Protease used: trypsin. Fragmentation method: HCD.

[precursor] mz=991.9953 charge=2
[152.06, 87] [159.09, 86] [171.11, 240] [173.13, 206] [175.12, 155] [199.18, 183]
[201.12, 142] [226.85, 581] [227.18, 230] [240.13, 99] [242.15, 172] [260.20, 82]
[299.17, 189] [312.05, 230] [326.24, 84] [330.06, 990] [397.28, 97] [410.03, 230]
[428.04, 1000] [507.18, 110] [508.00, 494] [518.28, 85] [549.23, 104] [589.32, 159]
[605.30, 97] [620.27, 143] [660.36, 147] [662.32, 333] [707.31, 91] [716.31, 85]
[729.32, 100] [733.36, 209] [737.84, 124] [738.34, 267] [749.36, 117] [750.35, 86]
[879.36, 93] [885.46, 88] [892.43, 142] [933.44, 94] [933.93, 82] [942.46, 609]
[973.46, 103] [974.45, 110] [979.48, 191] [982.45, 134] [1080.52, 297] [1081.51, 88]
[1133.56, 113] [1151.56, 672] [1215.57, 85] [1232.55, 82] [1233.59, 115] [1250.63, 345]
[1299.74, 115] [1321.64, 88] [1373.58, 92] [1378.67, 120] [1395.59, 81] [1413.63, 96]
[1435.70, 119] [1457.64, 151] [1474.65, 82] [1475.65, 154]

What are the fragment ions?
a2 at 199.18, b2 at 227.18, int AVA at 242.15, y2 at 260.20, int GAVA at 299.17, b3 at 326.24, b4 at 397.28, y4 at 518.28, y5 at 589.32, b6 at 605.30, y6 at 660.36, b7 at 662.32, b8 at 733.36, b10-H2O at 885.46, y8 at 892.43, y9 at 979.48, y10 at 1080.52, y11-H2O at 1133.56, y11 at 1151.56, y12-NH3 at 1233.59, y12 at 1250.63, y14 at 1378.67, y15 at 1435.70

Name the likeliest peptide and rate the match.
IIVAC(triox)GGAVATSTMAAEEIK
Probability correct: 90%
Not ruled out: none found

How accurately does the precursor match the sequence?
The m/z calculates to 991.9923, so the error is +3.0 ppm.

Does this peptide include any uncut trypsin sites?
Zero missed sites.

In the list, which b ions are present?
b2, b3, b4, b6, b7 and b8.